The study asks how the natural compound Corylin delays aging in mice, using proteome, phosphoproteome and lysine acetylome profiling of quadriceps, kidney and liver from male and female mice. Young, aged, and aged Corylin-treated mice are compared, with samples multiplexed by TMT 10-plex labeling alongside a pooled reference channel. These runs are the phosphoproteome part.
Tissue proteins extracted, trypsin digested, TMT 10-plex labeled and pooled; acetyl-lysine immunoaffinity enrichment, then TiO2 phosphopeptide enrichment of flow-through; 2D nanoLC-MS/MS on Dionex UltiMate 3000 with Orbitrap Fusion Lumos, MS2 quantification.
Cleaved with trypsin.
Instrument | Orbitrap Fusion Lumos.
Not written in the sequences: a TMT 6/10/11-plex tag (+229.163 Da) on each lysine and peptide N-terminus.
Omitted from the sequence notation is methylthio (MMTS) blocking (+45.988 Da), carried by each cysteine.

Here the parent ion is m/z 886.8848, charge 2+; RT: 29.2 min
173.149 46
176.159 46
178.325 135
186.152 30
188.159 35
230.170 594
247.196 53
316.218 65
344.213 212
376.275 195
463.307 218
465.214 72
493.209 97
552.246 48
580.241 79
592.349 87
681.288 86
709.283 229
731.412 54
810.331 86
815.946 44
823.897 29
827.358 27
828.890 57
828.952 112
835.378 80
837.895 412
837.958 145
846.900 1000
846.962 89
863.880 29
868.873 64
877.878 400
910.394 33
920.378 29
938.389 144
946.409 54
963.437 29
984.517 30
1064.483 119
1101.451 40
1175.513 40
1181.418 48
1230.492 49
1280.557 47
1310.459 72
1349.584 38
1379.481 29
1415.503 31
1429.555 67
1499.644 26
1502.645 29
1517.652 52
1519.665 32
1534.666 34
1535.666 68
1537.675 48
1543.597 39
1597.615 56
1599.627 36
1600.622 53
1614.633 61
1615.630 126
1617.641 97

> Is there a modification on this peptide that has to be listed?
Yes, as follows: phosphorylation on Y7.

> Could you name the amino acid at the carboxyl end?
K, lysine.

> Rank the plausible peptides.
NCSETQY(ph)ESK (0.99)

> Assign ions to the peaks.
y1 +K 376.275, y2 +S 463.307, y3 +E 592.349, y4 +Y(ph) 835.378, y5 +Q 963.437, y6 +T 1064.483, y8 +SE 1280.557, y9 +C 1429.555, b1 +N 344.213, b2 +C 493.209, b3 +S 580.241, b4 +E 709.283, b5 +T 810.331, b6 +Q 938.389, b7 +Y(ph) 1181.418, b8 +E 1310.459, y5-NH3 946.409, y7-H2O 1175.513, b6-H2O 920.378, b9-H2O 1379.481, a1 316.218, a2 465.214, a3 552.246, a4 681.288, a6 910.394, precursor-H3PO4++ 837.895, precursor-H2O++ 877.878, whole tag 230.170

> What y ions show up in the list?
y1, y2, y3, y4, y5, y6, y8 and y9.

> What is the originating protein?
14-3-3 protein gamma (Ywhag, P61982), residues 111 to 120.